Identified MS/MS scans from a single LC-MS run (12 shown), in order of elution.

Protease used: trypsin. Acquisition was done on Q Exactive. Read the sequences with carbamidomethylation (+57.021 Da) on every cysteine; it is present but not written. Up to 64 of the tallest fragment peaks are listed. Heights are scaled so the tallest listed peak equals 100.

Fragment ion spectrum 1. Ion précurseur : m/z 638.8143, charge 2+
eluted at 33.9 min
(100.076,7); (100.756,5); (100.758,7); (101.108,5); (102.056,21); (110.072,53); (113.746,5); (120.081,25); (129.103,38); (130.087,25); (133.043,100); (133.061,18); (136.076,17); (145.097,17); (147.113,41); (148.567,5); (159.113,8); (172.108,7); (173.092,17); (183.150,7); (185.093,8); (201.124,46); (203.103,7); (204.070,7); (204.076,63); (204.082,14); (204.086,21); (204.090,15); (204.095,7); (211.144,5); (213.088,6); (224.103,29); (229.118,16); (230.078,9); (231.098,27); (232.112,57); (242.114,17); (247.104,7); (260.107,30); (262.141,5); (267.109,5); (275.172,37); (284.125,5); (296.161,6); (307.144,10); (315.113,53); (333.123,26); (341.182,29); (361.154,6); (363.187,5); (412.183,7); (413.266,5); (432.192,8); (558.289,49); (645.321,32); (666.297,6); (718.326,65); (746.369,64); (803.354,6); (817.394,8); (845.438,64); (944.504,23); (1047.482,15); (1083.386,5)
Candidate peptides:
- ATCVVTSPADGAK, probability 99%
Calculated mass: 1275.6129 Da
Order not shown by the fragments: A1-T2, P8-D10, G11-A12
Peak annotations:
mz,ion
133.043,imm C(cam)
845.438,y9
746.369,y8
315.113,b3-H2O
558.289,y6
201.124,y2-NH3
147.113,y1
129.103,y1-H2O
275.172,y3
645.321,y7
333.123,b3
130.087,y1-NH3
944.504,y10
173.092,b2
145.097,a2
432.192,b4
412.183,PADGA internal
361.154,TCV internal
284.125,PAD internal
101.108,imm K

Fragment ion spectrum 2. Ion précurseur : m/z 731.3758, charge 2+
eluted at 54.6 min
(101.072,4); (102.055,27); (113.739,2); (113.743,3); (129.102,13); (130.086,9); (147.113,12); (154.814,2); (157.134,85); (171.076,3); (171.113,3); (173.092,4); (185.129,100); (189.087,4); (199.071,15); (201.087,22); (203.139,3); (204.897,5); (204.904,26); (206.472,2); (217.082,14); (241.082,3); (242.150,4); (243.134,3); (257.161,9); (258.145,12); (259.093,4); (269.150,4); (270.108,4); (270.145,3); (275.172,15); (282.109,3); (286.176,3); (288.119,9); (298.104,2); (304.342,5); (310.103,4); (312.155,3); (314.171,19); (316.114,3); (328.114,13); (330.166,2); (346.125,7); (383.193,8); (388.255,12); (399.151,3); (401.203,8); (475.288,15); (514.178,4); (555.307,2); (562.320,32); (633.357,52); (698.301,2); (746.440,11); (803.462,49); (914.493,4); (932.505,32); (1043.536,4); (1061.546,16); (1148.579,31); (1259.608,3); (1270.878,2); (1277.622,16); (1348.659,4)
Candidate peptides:
- LAESEEGLASSLQK, probability 99%
Calculated mass: 1460.7359 Da
Order not shown by the fragments: none
Peak annotations:
mz,ion
185.129,b2
157.134,a2
633.357,y6
803.462,y8
932.505,y9
562.320,y5
1148.579,y11
102.055,imm E
201.087,AE internal
314.171,b3
1277.622,y12
1061.546,y10
475.288,y4
199.071,ES-H2O internal
275.172,y2
217.082,ES internal
129.102,y1-H2O
328.114,ESE-H2O internal
258.145,y2-NH3
147.113,y1
388.255,y3
746.440,y7
288.119,AES internal
130.086,y1-NH3
257.161,y2-H2O
401.203,b4
383.193,b4-H2O
346.125,ESE internal
242.150,LQ internal
270.108,AES-H2O internal
1043.536,y10-H2O
914.493,y9-H2O
1348.659,y13
173.092,AE-CO internal
101.072,imm Q
259.093,EE internal
189.087,ES-CO internal
171.113,GL internal
1259.608,y12-H2O
316.114,EEG internal
286.176,a3
241.082,EE-H2O internal
298.104,EEG-H2O internal
698.301,b7-H2O

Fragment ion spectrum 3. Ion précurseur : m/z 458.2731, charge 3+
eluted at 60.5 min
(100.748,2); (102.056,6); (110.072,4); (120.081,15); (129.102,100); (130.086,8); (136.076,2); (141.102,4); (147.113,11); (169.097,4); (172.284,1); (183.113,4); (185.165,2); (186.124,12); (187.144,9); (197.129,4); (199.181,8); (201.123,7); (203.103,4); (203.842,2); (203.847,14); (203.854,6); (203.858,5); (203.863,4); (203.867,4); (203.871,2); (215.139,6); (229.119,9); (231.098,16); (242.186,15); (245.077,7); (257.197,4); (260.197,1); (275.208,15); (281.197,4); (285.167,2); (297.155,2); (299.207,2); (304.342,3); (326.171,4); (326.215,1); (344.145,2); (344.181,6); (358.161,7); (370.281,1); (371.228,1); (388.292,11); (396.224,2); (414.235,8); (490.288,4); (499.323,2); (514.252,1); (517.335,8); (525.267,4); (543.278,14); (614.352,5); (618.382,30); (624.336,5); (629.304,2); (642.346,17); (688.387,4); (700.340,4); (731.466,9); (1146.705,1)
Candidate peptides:
- GKLDEVITELKK, probability 99%
Calculated mass: 1371.7973 Da
Order not shown by the fragments: G1-K2
Peak annotations:
mz,ion
129.102,y1-H2O
618.382,y5
642.346,b6
275.208,y2
543.278,b5
186.124,b2
388.292,y3
147.113,y1
731.466,y6
414.235,b4
517.335,y4
130.086,y1-NH3
358.161,LDE internal
102.056,imm E
344.181,ITE internal
614.352,a6
624.336,b6-H2O
326.171,ITE-H2O internal
141.102,b3-H2O++
169.097,b2-NH3
281.197,b3-H2O
257.197,y2-H2O
525.267,b5-H2O
344.145,DEV internal
299.207,b3
396.224,b4-H2O
499.323,y4-H2O
371.228,ELK internal
370.281,y3-H2O

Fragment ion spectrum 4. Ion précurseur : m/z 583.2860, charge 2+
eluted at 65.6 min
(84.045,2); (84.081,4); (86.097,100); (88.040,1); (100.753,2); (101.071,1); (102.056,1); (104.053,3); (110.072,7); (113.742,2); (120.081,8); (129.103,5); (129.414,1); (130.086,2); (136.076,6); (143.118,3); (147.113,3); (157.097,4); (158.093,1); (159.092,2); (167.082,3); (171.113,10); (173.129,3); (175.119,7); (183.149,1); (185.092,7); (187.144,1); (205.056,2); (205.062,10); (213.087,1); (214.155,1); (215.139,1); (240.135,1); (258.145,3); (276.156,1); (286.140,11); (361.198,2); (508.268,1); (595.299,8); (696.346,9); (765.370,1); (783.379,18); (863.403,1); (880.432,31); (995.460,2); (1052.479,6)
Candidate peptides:
- IGDPSTSFWR, probability 99%
Calculated mass: 1164.5564 Da
Order not shown by the fragments: none
Peak annotations:
mz,ion
86.097,imm L/I
880.432,y7
783.379,y6
286.140,b3
171.113,b2
696.346,y5
120.081,imm F
595.299,y4
175.119,y1
185.092,PS internal
1052.479,y9
157.097,PS-CO internal
258.145,a3
143.118,a2
167.082,PS-H2O internal
995.460,y8
159.092,imm W
361.198,y2
88.040,imm D
213.087,DP internal
158.093,y1-NH3
863.403,y7-NH3
508.268,y3
765.370,y6-H2O

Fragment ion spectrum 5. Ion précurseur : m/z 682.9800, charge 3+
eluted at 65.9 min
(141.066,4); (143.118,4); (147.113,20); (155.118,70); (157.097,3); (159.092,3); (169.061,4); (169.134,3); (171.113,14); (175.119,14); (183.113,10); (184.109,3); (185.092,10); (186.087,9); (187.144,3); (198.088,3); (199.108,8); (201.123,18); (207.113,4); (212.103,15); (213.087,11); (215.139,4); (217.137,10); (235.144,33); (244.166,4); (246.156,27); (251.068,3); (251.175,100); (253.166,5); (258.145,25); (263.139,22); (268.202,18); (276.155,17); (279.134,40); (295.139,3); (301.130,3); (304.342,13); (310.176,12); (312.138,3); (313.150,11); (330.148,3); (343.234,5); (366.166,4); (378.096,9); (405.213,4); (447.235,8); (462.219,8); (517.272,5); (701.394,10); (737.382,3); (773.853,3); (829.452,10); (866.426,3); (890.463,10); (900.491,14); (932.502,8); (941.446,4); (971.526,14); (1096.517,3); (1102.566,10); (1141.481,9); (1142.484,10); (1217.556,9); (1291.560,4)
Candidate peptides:
- LGQSDPTMFEHDLEHYK, probability 90%
Calculated mass: 2045.9153 Da
Order not shown by the fragments: L1-G2, Q3-D5, P6-M8, F9-E10, H11-E14
Peak annotations:
mz,ion
147.113,y1
171.113,b2
310.176,y2
1217.556,y9
447.235,y3
462.219,y7-H2O++
941.446,y7
143.118,a2
773.853,y12++

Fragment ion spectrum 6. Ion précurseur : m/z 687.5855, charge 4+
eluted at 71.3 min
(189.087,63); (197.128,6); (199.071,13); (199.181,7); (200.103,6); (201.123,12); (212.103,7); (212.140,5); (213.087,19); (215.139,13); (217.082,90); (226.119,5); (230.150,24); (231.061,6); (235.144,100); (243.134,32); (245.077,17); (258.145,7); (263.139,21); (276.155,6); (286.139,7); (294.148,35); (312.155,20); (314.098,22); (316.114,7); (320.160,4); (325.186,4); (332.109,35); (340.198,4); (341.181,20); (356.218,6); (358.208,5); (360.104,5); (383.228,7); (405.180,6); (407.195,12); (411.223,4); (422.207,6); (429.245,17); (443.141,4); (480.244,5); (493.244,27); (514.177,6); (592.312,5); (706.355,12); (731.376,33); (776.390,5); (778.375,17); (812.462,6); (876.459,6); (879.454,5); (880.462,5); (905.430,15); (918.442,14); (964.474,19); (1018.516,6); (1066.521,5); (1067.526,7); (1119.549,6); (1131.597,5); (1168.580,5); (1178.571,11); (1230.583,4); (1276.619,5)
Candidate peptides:
- TDDEAVEREEEAIRLDGLNVAQM[+15.9949]K, probability 90%
Calculated mass: 2746.3080 Da
Order not shown by the fragments: T1-D2, E4-D16, G17-L18, M23-K24
Peak annotations:
mz,ion
217.082,b2
189.087,a2
294.148,y2
332.109,b3
493.244,y4
230.150,y2-CH4SO
314.098,b3-H2O
429.245,y4-CH4SO
199.071,b2-H2O
706.355,y6
286.139,LDG internal
316.114,DEA internal
422.207,y3
514.177,b5-H2O
405.180,y3-NH3
876.459,y8
812.462,y8-CH4SO
358.208,y3-CH4SO
592.312,y5
360.104,DDE internal
443.141,b4-H2O

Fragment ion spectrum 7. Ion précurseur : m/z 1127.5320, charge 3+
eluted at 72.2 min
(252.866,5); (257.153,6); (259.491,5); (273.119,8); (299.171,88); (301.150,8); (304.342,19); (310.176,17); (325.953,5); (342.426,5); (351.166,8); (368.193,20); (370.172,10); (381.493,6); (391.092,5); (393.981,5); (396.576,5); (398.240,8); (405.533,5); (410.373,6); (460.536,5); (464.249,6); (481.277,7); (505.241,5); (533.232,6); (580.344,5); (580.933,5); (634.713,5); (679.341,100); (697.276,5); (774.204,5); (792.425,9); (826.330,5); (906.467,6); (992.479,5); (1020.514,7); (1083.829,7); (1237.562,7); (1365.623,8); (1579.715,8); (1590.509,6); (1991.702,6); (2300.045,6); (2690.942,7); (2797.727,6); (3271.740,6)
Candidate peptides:
- GQLVSLSEQELVDCDKVDQGCNGGLPSNAYK, probability 90%
Calculated mass: 3379.5660 Da
Order not shown by the fragments: G1-L3, S5-K16, V17-D18, G20-C21, P26-A29, Y30-K31
Peak annotations:
mz,ion
679.341,y6
299.171,b3
310.176,y2
370.172,PSNA internal
792.425,y7
1365.623,y13
398.240,b4
273.119,SNA internal
1579.715,y15
1020.514,y10
1237.562,y12
533.232,PSNAY internal
906.467,y9
580.344,b6-H2O
391.092,DCD internal

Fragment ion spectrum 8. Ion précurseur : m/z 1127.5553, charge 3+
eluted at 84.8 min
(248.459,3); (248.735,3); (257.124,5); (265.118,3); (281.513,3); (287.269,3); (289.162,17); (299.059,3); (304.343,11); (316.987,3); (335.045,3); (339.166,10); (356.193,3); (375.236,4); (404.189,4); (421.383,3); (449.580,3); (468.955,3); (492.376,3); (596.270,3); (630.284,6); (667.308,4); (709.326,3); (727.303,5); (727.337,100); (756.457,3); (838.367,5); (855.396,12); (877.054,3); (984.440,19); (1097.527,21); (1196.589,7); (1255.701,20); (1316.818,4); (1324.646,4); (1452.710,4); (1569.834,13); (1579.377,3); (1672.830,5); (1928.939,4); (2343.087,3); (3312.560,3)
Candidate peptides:
- ESAPPPRPPLPSDEMVEVQQVLEQPPEDNR, probability 90%
Calculated mass: 3379.6354 Da
Order not shown by the fragments: E1-V18, P26-E27, N29-R30
Peak annotations:
mz,ion
727.337,y6
1097.527,y9
984.440,y8
289.162,y2
855.396,y7
1196.589,y10
630.284,y5
257.124,QQ internal
838.367,y7-NH3
1324.646,y11
1452.710,y12
1928.939,b18
404.189,y3
356.193,VQQ internal
709.326,y6-H2O

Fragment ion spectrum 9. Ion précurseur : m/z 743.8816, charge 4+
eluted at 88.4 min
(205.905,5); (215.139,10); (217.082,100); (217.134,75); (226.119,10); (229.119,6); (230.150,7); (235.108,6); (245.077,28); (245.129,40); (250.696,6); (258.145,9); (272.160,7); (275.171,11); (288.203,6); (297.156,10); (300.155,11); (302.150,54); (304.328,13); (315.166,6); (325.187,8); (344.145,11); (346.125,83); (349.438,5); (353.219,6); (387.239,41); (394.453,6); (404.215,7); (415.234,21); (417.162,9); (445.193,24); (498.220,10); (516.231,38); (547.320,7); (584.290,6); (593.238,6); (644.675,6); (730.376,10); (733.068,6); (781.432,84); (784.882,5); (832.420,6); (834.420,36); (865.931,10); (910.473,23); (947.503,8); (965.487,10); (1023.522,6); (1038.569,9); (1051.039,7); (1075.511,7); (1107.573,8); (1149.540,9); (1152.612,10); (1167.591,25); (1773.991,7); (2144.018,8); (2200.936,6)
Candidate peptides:
- TDEVAIPFGITVDFDTVNKEPHSATLR, probability 90%
Calculated mass: 2971.4927 Da
Order not shown by the fragments: T1-D2, I6-I10, T11-V17, P21-H22, S23-T25, L26-R27
Peak annotations:
mz,ion
217.082,b2
781.432,y7
346.125,b3
217.134,PF-CO internal
302.150,PFG internal
245.129,PF internal
516.231,b5
245.077,DE internal
445.193,b4
910.473,y8
415.234,IPFG internal
344.145,DEV internal
300.155,EVA internal
1152.612,y10
498.220,b5-H2O
297.156,TVN-H2O internal
965.487,y17++
215.139,IT internal
258.145,KE internal
1038.569,y9
547.320,y5
230.150,KE-CO internal
272.160,GIT internal
229.119,EV internal
315.166,TVN internal
288.203,y2

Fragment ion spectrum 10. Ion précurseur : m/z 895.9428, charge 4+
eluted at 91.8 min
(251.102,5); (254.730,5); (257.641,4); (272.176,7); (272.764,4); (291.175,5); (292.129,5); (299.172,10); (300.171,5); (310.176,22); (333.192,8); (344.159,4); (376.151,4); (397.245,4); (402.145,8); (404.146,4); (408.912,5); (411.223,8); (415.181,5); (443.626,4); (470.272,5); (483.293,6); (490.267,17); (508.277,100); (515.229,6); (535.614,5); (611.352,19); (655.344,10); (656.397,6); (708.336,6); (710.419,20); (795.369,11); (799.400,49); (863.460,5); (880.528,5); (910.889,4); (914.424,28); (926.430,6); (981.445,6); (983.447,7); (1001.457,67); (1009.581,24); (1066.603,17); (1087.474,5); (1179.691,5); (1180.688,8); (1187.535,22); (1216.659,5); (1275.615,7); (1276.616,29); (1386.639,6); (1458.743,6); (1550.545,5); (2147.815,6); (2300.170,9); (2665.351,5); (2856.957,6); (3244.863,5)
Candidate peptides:
- APSVKQVWIGLQYESGPKDFYWSDGSFPTYK, probability 90%
Calculated mass: 3579.7351 Da
Order not shown by the fragments: A1-K5, W8-I9, Q12-Y21, G25-S26, Y30-K31
Peak annotations:
mz,ion
508.277,y4
1001.457,y9
799.400,y7
914.424,y8
1009.581,b9
310.176,y2
1187.535,y10
710.419,b7
611.352,b6
1066.603,b10
490.267,y4-H2O
299.172,GLQ internal
655.344,y5
411.223,y3
983.447,y9-H2O
272.176,WI-CO internal
483.293,b5
1179.691,b11
292.129,QY internal
300.171,WI internal

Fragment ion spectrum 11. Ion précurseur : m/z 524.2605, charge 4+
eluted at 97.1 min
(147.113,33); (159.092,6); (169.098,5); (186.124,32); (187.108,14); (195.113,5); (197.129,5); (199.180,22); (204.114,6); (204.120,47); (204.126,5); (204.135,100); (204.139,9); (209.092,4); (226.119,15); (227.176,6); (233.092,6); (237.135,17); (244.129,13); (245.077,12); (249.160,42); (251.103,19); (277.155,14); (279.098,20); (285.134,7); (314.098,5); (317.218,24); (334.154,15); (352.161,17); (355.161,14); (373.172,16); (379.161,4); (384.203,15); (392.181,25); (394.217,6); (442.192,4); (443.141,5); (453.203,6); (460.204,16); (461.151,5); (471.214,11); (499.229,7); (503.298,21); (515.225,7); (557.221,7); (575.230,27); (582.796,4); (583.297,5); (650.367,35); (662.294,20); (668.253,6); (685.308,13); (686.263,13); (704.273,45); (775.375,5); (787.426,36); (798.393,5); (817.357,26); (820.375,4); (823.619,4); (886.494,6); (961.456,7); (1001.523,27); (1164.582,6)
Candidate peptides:
- DKESDELLYDVHFWIGK, probability 99%
Calculated mass: 2093.0106 Da
Order not shown by the fragments: D1-K2
Peak annotations:
mz,ion
204.135,y2
704.273,b6
249.160,LY-CO internal
787.426,y6
650.367,y5
147.113,y1
186.124,y2-H2O
1001.523,y8
575.230,b5
817.357,b7
392.181,LYD internal
317.218,y3
199.180,LL-CO internal
503.298,y4
279.098,YD internal
251.103,YD-CO internal
352.161,DVH internal
237.135,VH internal
373.172,b3
460.204,b4
226.119,b2-H2O
384.203,VHF internal
334.154,FW internal
187.108,y2-NH3
277.155,LY internal
355.161,b3-H2O
686.263,b6-H2O
244.129,b2
245.077,DE internal
471.214,HFW internal
557.221,b5-H2O
499.229,DVHF internal
515.225,YDVH internal
285.134,HF internal
1164.582,y9
227.176,LL internal
886.494,y7
159.092,imm W
394.217,y6++
583.297,y9++ isotope
461.151,ESDE internal
582.796,y9++
442.192,b4-H2O

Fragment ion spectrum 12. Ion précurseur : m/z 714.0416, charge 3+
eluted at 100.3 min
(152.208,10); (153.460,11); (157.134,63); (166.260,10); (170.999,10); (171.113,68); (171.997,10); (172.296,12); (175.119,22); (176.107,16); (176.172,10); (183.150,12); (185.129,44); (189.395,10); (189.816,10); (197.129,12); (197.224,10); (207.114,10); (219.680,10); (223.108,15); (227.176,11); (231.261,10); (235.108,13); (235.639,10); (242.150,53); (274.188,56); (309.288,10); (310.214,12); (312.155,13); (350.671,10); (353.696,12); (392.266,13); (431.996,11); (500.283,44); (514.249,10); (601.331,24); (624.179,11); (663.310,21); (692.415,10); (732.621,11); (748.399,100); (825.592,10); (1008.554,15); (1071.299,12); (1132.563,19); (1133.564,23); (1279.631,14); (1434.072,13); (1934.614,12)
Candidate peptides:
- GLALDPAHEIDFIFTPEVR, probability 99%
Calculated mass: 2139.1001 Da
Order not shown by the fragments: G1-L2, L4-D11, P16-E17
Peak annotations:
mz,ion
748.399,y6
171.113,b2
157.134,LA-CO internal
274.188,y2
242.150,b3
500.283,y4
185.129,LA internal
601.331,y5
1133.564,b11 isotope
175.119,y1
663.310,PAHEID internal
1132.563,b11
1008.554,y8
1279.631,b12